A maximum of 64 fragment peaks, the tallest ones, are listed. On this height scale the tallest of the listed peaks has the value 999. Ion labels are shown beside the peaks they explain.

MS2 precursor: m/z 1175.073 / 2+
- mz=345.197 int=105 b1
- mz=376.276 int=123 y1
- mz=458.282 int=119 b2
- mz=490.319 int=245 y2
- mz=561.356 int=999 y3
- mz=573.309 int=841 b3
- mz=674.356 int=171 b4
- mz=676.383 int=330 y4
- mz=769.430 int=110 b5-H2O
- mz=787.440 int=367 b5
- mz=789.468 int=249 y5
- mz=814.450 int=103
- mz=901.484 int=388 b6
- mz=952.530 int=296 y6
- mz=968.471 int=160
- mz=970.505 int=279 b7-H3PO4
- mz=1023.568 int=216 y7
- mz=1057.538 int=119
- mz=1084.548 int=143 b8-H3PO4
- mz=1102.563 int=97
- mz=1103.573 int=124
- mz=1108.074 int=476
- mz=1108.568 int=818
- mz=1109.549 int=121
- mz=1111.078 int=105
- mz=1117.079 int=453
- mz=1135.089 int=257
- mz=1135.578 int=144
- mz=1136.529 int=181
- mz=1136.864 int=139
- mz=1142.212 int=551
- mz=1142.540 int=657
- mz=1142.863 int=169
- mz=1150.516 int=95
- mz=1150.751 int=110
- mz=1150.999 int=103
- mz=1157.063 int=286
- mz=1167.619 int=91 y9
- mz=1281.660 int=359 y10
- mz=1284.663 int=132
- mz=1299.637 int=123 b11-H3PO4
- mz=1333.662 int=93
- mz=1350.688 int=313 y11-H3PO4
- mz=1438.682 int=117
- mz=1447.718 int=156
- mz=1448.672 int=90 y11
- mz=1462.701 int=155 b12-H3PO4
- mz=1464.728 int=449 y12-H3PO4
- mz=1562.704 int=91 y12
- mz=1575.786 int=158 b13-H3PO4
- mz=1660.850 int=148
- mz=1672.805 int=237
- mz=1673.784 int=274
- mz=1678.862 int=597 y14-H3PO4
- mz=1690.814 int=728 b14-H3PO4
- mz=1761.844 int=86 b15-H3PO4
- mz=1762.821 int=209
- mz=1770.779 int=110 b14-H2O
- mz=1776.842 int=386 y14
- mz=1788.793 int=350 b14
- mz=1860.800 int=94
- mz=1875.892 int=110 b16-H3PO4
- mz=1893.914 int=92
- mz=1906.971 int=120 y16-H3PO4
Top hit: [+229.1629]-DIDTLNS[+79.9663]NGSAYIDANK[+229.1629] (0.80); alternatively [+229.1629]-DIDTLNSNGS[+79.9663]AYIDANK[+229.1629] (0.20)
Localization is not certain.
From protein: Uncharacterized protein (PF3D7_1207000, Q8I5X5) | Location: 400-416 | Species: Plasmodium falciparum | Measured neutral mass: 2348.131 Da

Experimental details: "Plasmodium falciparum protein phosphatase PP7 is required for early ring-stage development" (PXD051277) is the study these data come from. The sample is from Plasmodium falciparum 3D7. Experimental condition: strain: 3D7 DiCre PP7-HA:loxP; material: schizonts (saponin-lysed parasite pellet); medium: RPMI 1640 with Albumax II in human erythrocytes; extract: SMOAC phosphopeptide enrichment, basic reversed-phase fractionation; tmt channels: vehicle (DMSO) vs rapamycin-induced PP7 disruption, 5 each; fraction: fraction 4. Protease used: trypsin. For these measurements the instrument was Orbitrap Eclipse and fragmentation was done by CID.